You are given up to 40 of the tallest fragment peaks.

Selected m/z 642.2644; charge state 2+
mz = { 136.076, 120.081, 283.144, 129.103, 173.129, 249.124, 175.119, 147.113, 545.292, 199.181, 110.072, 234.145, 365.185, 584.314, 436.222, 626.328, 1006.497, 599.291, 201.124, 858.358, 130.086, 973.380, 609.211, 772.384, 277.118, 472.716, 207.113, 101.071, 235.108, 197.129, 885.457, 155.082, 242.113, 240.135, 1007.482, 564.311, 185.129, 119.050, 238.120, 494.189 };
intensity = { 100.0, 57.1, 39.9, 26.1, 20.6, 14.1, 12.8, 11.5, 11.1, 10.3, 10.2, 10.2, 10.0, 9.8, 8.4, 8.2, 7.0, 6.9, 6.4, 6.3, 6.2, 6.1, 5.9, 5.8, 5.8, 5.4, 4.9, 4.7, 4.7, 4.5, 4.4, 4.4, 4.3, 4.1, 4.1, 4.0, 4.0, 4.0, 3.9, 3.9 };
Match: YFDSGDYAMSK [99%]
Bonds covered: 7 of 10; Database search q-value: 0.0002; Protein's organism: Neurospora crassa; Precursor neutral mass: 1282.514 Da; Stretches of unproven order: Y1-F2, S4-D6
Peak annotations:
120.081: imm. F
129.103: y1-H2O
130.086: y1-NH3
136.076: imm. Y
147.113: y1
207.113: internal-YA-CO
234.145: y2
235.108: internal-YA
283.144: a2
365.185: y3
436.222: y4
599.291: y5
858.358: y8
973.380: y9

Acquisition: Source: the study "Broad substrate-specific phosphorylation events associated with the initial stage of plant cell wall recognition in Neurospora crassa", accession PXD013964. Source organism: Neurospora crassa. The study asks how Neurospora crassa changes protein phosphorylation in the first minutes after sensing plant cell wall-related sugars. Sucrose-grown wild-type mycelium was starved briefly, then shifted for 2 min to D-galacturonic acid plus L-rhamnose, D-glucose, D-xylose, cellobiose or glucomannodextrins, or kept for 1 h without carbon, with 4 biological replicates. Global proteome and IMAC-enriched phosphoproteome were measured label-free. Conditions of this sample: strain: FGSC 2489; genotype: wild type; medium: Vogel's salts, pre-grown on 2% sucrose; treatment: D-galacturonic acid + L-rhamnose; dose: 1 mM each; time: 2 minute. Protein cleavage by trypsin. The instrument used was Q Exactive.